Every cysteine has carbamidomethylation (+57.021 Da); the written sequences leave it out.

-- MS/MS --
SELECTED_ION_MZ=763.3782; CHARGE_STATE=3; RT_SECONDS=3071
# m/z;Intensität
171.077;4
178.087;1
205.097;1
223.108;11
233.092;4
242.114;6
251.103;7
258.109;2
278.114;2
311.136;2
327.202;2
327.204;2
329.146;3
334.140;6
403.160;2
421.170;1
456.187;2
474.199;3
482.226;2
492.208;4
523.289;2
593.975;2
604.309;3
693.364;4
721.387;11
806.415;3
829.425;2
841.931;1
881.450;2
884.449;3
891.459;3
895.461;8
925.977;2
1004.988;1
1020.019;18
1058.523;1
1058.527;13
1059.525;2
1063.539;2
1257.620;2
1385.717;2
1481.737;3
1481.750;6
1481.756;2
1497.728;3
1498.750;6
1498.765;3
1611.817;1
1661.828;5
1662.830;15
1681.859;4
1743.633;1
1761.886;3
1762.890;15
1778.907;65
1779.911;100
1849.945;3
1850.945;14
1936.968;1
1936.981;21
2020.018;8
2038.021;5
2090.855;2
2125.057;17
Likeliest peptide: YSTSAPAISRGPSEYPTKNYV
Probability: 0.99
Next best: n/a
Modified residues: none; Formula: C102H154N26O34; Theoretical neutral mass: 2287.1121 Da; Precursor error: +0.3 ppm; Share of listed intensity explained: 65%; Backbone bonds with an ion: 10 of 20; Source protein: Claudin-6 (CLDN6, P56747); Organism: Homo sapiens; Neutral mass: 2287.113 Da; Stretches of unproven order: A7-I8, S9-E14, P16-T17, K18-V21
Peak assignments: 523.289 is y4 | 721.387 is y6 | 884.449 is y7 | 1497.728 is y13 | 1681.859 is y15 | 1778.907 is y16 | 1849.945 is y17 | 1936.981 is y18 | 2038.021 is y19 | 2125.057 is y20 | 251.103 is b2 | 1761.886 is y16-17 | 881.450 is y16-17^2 | 2020.018 is y19-18 | 233.092 is b2-18 | 334.140 is b3-18 | 421.170 is b4-18 | 492.208 is b5-18 | 1257.620 is b13-18 | 223.108 is a2 | 242.114 is int GPS | 278.114 is int NY | 327.202 is int PTK | 604.309 is int PTKNY | 1779.911 is y16 M+1

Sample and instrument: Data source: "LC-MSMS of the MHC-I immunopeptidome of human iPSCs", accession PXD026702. The sample was obtained from Homo sapiens. The study profiles MHC class I-presented peptides of human induced pluripotent stem cells to find pluripotency-associated peptides that could serve as shared tumor-specific antigens. Three iPSC lines were analysed either untreated or after interferon gamma treatment to raise MHC-I levels, each in two technical injections. Recorded for this sample: strain: Fibro-iPSC; material: cells; treatment: untreated; extract: MHC class I immunoprecipitation (W6/32). The peptides under study were measured in the absence of a protease digestion step. Instrument: Q Exactive HF.